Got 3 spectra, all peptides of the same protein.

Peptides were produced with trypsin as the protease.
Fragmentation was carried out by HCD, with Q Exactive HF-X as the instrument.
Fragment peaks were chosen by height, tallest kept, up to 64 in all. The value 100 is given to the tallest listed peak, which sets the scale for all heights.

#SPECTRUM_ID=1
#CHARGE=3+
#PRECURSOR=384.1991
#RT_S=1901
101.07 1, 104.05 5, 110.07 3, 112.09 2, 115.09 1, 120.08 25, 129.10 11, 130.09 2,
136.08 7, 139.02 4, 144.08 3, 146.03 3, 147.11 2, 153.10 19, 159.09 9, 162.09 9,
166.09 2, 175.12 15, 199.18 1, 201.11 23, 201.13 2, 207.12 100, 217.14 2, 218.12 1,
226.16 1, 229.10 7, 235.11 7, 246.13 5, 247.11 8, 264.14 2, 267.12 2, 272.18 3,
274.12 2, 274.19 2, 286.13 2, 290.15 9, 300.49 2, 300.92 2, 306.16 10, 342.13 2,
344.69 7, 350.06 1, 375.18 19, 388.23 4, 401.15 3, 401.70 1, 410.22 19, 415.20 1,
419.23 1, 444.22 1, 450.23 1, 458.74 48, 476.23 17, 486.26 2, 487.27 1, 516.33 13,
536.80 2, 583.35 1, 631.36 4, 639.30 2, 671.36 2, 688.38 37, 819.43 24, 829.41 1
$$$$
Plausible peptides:
* SFPMGDKNVR: 0.99
Explained peaks: y1 (175.12), y2 (274.19), y3 (388.23), y4 (516.33), y5 (631.36), y6 (688.38), y6++ (344.69), y7 (819.43), y7++ (410.22), y8++ (458.74), y8+++ (306.16), b2 (235.11), y6-NH3 (671.36), y7-NH3++ (401.70), y8-NH3++ (450.23), a2 (207.12), int. PM-CO (201.11), int. PM (229.10), int. PMG (286.13), int. PMGD (401.15), Imm-M (104.05), Imm-R-NH3 (112.09), Imm-F (120.08)

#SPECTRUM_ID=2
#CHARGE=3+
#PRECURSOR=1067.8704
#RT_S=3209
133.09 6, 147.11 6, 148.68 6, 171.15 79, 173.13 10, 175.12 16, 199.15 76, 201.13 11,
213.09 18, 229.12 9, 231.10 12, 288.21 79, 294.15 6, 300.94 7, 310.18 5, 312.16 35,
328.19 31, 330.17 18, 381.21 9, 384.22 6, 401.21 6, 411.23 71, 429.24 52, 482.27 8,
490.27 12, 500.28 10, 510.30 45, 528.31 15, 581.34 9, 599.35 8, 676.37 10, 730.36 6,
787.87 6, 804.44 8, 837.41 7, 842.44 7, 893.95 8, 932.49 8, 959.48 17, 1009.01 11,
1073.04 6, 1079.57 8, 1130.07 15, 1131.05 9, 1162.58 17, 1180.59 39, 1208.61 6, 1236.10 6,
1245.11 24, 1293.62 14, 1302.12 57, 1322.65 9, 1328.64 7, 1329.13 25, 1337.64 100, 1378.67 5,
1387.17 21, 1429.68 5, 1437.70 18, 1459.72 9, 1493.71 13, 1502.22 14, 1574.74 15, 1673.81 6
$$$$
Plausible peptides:
* VVETVANETNQVMLVDHNEFQQSVSDIR: 0.99
Explained peaks: y1 (175.12), y2 (288.21), y4 (490.27), y6 (676.37), y7 (804.44), y8 (932.49), y9 (1079.57), y10 (1208.61), y11 (1322.65), y12 (1459.72), y12++ (730.36), y13 (1574.74), y13++ (787.87), y14 (1673.81), y14++ (837.41), y15++ (893.95), y16++ (959.48), y17++ (1009.01), y18++ (1073.04), y19++ (1130.07), y20++ (1180.59), y21++ (1245.11), y22++ (1302.12), y23++ (1337.64), y24++ (1387.17), y25++ (1437.70), y26++ (1502.22), b2 (199.15), b3 (328.19), b4 (429.24), b5 (528.31), b6 (599.35), b8 (842.44), y21-H2O++ (1236.10), y22-NH3++ (1293.62), y23-H2O++ (1328.64), y23-NH3++ (1329.13), y24-NH3++ (1378.67), y26-NH3++ (1493.71), b3-H2O (310.18), b4-H2O (411.23), b5-H2O (510.30), b6-H2O (581.34), a2 (171.15), int. TV-CO (173.13), int. TV (201.13), int. ET-H2O (213.09), int. VE (229.12), int. ET (231.10), int. VET-H2O (312.16), int. VET (330.17), int. ETVA (401.21)

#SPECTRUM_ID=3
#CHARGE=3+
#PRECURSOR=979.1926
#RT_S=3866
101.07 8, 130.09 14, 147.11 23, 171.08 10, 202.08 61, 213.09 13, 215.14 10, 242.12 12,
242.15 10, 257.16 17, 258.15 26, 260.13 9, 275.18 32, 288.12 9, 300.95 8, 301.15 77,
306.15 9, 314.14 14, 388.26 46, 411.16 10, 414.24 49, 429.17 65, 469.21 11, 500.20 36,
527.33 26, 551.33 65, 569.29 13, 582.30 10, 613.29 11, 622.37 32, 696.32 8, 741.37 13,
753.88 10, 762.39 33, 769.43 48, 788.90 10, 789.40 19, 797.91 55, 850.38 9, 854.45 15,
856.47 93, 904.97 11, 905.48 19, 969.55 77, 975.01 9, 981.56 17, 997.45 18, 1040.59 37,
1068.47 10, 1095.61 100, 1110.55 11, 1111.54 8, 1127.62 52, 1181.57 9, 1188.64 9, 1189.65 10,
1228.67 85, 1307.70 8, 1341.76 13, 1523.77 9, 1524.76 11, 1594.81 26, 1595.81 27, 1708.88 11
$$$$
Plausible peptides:
* SNVLIFGHLNPDTDAITSAISFAYLQK: 0.99
Explained peaks: y1 (147.11), y2 (275.18), y3 (388.26), y4 (551.33), y5 (622.37), y6 (769.43), y7 (856.47), y8 (969.55), y9 (1040.59), y10 (1127.62), y11 (1228.67), y12 (1341.76), b2 (202.08), b3 (301.15), b4 (414.24), b5 (527.33), b9 (981.56), b10 (1095.61), b12 (1307.70), b14 (1523.77), b14++ (762.39), b15 (1594.81), b15++ (797.91), b16++ (854.45), b17++ (904.97), y1-NH3 (130.09), y2-H2O (257.16), y2-NH3 (258.15), b15-H2O++ (788.90), b15-NH3++ (789.40), b19-H2O++ (975.01), int. PD (213.09), int. IT (215.14), int. TSA-H2O (242.12), int. LQ (242.15), int. TSA (260.13), int. TDA (288.12), int. SFA (306.15), int. PDT (314.14), int. PDTD (429.17), int. SFAY (469.21), int. PDTDA (500.20), int. PDTDAI (613.29), Imm-Q (101.07), b17++ isotope (905.48), b14 isotope (1524.76), b15 isotope (1595.81)

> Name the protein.
Probable manganese-dependent inorganic pyrophosphatase (ppaC, A0AAW8RHB5, Carnobacterium divergens).

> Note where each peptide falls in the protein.
SNVLIFGHLNPDTDAITSAISFAYLQK (2-28), VVETVANETNQVMLVDHNEFQQSVSDIR (60-87), SFPMGDKNVR (206-215).

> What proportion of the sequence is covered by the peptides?
Coverage: 65 of 304 residues, 21%.